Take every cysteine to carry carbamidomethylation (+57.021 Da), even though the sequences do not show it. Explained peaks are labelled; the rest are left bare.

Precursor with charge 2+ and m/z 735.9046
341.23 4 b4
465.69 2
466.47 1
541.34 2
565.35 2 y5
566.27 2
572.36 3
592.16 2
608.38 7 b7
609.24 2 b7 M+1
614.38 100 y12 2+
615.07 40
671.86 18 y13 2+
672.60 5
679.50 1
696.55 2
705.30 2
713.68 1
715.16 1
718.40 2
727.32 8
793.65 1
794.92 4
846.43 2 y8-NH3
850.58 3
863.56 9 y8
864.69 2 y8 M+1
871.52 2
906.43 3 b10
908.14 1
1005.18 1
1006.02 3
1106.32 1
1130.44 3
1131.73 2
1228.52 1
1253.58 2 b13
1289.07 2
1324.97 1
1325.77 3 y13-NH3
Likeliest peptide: GAN[Deamidated]PPGIQGLVTFAK
Probability correct: 0.75
Alternative assignments: GANPPGIQ[Deamidated]GLVTFAK (confidence 0.05)
These differ only in where the modification sits.
Precursor neutral mass: 1469.795 Da

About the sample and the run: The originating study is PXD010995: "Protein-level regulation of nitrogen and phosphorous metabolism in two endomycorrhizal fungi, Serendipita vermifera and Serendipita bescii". Derived from Serendipita vermifera MAFF 305830. Sample conditions: method: 2D LC-MS/MS, LTQ Orbitrap. Cleavage enzyme: trypsin. Low-resolution MS/MS; allow 0.5 m/z on fragment masses.